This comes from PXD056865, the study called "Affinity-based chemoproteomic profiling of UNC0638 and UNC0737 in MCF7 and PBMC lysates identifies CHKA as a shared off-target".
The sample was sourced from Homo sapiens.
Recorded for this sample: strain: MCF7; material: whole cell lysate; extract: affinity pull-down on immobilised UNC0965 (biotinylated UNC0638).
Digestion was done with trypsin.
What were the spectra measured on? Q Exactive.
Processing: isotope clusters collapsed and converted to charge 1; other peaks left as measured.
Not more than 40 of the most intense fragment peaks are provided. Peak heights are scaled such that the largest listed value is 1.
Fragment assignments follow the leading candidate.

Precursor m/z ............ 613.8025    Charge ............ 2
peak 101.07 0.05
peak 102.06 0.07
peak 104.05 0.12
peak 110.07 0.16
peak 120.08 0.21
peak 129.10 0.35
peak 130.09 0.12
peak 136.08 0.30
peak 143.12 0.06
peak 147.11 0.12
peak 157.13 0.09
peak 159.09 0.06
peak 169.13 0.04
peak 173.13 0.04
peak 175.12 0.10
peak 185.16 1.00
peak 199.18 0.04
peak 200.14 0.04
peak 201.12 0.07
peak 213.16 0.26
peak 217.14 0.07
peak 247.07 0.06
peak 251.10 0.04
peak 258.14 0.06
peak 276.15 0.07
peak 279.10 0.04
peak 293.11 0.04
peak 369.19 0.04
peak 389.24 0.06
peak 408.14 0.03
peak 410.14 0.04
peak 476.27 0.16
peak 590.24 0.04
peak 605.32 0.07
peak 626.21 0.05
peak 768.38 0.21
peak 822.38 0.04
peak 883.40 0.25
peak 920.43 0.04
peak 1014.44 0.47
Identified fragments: 147.11 -> y1 +K, 276.15 -> y2 +E, 389.24 -> y3 +L, 476.27 -> y4 +S, 605.32 -> y5 +E, 768.38 -> y6 +Y, 883.40 -> y7 +D, 1014.44 -> y8 +M, 213.16 -> b2 +VI, 129.10 -> y1-H2O, 130.09 -> y1-NH3, 258.14 -> y2-H2O, 185.16 -> a2, 173.13 -> internal-SL-CO, 201.12 -> internal-SL, 247.07 -> internal-MD, 251.10 -> internal-DY-CO, 279.10 -> internal-DY, 293.11 -> internal-YE, 408.14 -> internal-DYE, 410.14 -> internal-MDY, 102.06 -> imm E, 104.05 -> imm M, 136.08 -> imm Y
ID: VIMDYESLEK 99%
Mods: none; Molecular formula: C54H87N11O19S; Monoisotopic mass: 1225.5900 Da; Share of listed intensity explained: 79%; Cleavages seen: 8 of 9; Precursor neutral mass: 1225.590 Da